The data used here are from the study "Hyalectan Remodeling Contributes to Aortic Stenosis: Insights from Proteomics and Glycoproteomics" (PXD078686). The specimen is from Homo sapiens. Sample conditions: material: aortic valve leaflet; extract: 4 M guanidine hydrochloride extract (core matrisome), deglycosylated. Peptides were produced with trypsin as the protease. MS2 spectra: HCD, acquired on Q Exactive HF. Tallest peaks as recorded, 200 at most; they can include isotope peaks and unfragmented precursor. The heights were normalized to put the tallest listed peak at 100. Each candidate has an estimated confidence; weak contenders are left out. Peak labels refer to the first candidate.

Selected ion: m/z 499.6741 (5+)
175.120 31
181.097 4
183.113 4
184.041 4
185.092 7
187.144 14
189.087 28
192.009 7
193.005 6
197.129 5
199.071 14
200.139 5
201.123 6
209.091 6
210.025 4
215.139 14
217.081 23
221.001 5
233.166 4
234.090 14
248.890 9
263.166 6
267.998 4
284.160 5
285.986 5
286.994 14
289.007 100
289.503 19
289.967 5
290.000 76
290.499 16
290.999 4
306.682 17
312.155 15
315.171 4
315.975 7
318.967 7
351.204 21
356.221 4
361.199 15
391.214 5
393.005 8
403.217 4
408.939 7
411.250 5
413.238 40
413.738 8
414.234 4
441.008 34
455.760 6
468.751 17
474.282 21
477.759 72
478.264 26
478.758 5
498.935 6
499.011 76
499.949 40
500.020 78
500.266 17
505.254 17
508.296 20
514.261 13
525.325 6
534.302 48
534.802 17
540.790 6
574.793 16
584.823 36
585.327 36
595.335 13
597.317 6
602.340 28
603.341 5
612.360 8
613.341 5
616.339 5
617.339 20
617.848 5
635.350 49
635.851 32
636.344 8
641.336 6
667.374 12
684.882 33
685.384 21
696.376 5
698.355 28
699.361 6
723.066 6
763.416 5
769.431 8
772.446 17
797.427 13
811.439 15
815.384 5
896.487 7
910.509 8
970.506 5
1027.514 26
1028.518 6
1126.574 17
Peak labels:
mz,ion
175.120,y1
183.113,int VT-H2O
185.092,int SP
187.144,int TL-CO
189.087,a2
197.129,int TL-H2O
199.071,b2-H2O
201.123,int VT
215.139,int TL
217.081,b2
263.166,y4++
284.160,int VSP
306.682,y5++
312.155,b3-H2O
356.221,y6++
403.217,int TLTS
411.250,y3-NH3
413.238,y7++
413.738,y7++ M+1
468.751,y8-H2O++
477.759,y8++
478.264,y8++ M+1
505.254,b10-H2O++
508.296,y4-NH3
514.261,b10++
525.325,y4
534.302,y9++
534.802,y9++ M+1
584.823,y10++
585.327,y10++ M+1
595.335,y5-NH3
612.360,y5
613.341,b12++
635.350,y11++
635.851,y11++ M+1
684.882,y12++
685.384,y12++ M+1
970.506,b9
1027.514,b10
1028.518,b10 M+1
1126.574,b11
Peptide matches:
1. DTLTSRPAQGVVTTLENVSPPRR | very high
Modified residues: none; Theoretical neutral mass: 2493.3299 Da; Mass error: +1.7 ppm; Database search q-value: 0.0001; From protein: Fibronectin (FN1, P02751); Precursor neutral mass: 2493.334 Da